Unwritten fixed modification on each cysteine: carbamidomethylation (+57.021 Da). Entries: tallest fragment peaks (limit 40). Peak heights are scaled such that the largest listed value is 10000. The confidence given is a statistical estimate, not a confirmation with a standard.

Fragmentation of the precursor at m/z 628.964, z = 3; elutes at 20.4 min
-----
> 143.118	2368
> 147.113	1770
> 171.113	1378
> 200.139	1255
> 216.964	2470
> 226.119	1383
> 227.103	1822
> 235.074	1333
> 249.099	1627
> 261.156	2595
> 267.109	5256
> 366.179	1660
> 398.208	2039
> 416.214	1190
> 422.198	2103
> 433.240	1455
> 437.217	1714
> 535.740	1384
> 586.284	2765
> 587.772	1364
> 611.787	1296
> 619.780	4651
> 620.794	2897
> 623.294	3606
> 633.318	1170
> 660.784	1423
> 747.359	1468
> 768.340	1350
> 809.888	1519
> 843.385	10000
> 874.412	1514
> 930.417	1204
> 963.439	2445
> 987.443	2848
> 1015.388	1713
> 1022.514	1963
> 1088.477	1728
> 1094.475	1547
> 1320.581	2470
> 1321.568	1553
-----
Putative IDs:
  HEVAKPEMSENAETANK (0.99)
Modified residues: none
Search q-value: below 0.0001
Source protein: LIM domain and actin binding 1 (LIMA1, A0A3Q1MSV9)
Residues: 170-186
Species: Bos taurus
Measured neutral mass: 1883.870 Da
Order taken from the database: P6-E7, S9-E10, A12-E13, T14-A15
Peak annotations:
143.12  int(VA-28)
147.11  y1
171.11  int(VA)
200.14  int(AK)
227.10  int(PE)
249.10  b2-18
261.16  y2
267.11  b2
366.18  b3
416.21  y4-17
433.24  y4
437.22  b4
623.29  prec-17^3+
633.32  y6
660.78  y12^2+
747.36  y7
768.34  b14-18^2+
809.89  y15^2+
874.41  y16^2+
963.44  y9
1094.48  y10
1320.58  y12

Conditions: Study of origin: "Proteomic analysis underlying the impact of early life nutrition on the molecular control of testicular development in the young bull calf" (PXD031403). The biological material was derived from Bos taurus. Sample conditions: material: testes parenchyma. Digestion was done with trypsin. Spectra were acquired by HCD fragmentation; the instrument was Q Exactive.